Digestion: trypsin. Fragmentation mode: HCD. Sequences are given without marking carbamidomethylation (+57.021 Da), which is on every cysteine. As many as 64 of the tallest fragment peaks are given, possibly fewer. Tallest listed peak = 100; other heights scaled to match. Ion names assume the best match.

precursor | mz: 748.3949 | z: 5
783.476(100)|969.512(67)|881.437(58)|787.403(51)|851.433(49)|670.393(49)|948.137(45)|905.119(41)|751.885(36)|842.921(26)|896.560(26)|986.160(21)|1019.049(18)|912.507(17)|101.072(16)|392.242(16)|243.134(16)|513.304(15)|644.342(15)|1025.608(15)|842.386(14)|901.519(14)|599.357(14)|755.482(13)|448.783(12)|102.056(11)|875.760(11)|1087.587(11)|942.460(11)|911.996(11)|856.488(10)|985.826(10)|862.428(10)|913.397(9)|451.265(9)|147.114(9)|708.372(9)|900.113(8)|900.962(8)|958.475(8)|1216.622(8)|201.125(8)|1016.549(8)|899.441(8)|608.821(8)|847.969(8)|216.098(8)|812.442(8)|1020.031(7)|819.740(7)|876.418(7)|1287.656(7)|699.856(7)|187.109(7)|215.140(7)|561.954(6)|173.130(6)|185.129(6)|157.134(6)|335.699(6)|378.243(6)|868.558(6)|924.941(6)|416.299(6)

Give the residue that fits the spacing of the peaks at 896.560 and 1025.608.
Observed difference: 129.048. Matching residue: glutamate (E). Residue mass: 129.043.

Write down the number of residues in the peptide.
Residues: 34.

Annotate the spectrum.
{"147.114": "y1+", "416.299": "y3+", "901.519": "y7+", "451.265": "y7++", "1016.549": "y8+", "1087.587": "y9+", "1216.622": "y10+", "608.821": "y10++", "1287.656": "y11+", "644.342": "y11++", "708.372": "y12++", "751.885": "y13++", "787.403": "y14++", "851.433": "y15++", "900.962": "y16++", "958.475": "y17++", "819.740": "y22+++", "862.428": "y23+++", "881.437": "y24+++", "905.119": "y25+++", "948.137": "y26+++", "985.826": "y27+++", "599.357": "b5+", "670.393": "b6+", "335.699": "b6++", "783.476": "b7+", "392.242": "b7++", "896.560": "b8+", "448.783": "b8++", "1025.608": "b9+", "513.304": "b9++", "812.442": "b15++", "847.969": "b16++", "911.996": "b17++", "969.512": "b18++", "1019.049": "b19++", "699.856": "y12-NH3++", "842.921": "y15-NH3++", "755.482": "a7+", "157.134": "int AL-CO", "173.130": "int SI-CO", "185.129": "int AL", "201.125": "int SI", "215.140": "int IE-CO", "216.098": "int SQ", "243.134": "int IE", "101.072": "Imm-Q", "102.056": "Imm-E", "986.160": "y27+++ isotope"}

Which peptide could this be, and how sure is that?
IRSIEALLEAGQARDAQDVQASQAEADQQQTRLK [99%]

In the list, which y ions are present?
y1, y3, y7, y8, y9, y10, y11, y12, y13, y14, y15, y16, y17, y22, y23, y24, y25, y26 and y27.